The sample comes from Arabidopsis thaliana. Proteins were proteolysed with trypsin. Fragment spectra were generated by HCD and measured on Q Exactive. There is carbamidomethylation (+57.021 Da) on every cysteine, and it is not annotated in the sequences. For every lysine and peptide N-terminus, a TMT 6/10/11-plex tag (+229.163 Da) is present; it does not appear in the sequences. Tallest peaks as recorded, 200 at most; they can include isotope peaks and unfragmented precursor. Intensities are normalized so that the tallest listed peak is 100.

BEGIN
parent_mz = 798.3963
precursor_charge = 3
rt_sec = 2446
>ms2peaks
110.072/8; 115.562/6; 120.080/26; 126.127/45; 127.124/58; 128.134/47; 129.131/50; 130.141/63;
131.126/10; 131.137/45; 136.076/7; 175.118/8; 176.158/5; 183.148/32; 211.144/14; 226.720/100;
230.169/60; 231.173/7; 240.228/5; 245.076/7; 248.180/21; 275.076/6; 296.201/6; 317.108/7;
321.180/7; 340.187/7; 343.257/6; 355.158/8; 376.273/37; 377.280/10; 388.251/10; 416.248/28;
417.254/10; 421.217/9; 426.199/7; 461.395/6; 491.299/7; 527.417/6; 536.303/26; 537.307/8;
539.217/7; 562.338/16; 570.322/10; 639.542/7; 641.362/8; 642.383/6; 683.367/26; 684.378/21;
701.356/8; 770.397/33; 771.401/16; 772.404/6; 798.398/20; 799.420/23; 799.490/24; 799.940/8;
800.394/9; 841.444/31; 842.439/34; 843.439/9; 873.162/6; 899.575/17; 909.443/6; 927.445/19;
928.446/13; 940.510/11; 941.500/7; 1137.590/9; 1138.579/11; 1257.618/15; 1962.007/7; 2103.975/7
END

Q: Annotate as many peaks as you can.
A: y1 +K at 376.273; y2 +C at 536.303; y3 +F at 683.367; y5 +ED at 927.445; y7 +PL at 1137.590; b1 +W at 416.248; b3 +PG at 570.322; b4 +A at 641.362; b5 +E at 770.397; b6 +A at 841.444; b7 +V at 940.510; y5-H2O at 909.443; a1 at 388.251; prec+++ at 798.398; internal GSGD at 317.108; internal PLE at 340.187; internal PGAE at 355.158; internal PGAEA at 426.199; imm(F) at 120.080; intact tag at 230.169; reporter ion at 126.127; reporter ion at 127.124; reporter ion at 128.134; reporter ion at 129.131; reporter ion at 130.141; reporter ion at 131.137; intact tag isotope at 231.173; y1 isotope at 377.280; b1 isotope at 417.254; y2 isotope at 537.307; y3 isotope at 684.378; b5 isotope at 771.401; b5 2nd isotope at 772.404; b6 isotope at 842.439; b6 2nd isotope at 843.439; y5 isotope at 928.446; b7 isotope at 941.500; y7 isotope at 1138.579

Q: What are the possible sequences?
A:
* WPGAEAVGSGDPLEDFCK	99%

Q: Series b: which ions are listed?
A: b1, b3, b4, b5, b6 and b7.

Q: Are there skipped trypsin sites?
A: No, none.

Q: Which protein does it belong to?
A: Glyceraldehyde-3-phosphate dehydrogenase GAPB, chloroplastic (GAPB, P25857), residues 418 to 435 (other genes whose proteins hold it: 2).

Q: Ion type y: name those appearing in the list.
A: y1, y2, y3, y5 and y7.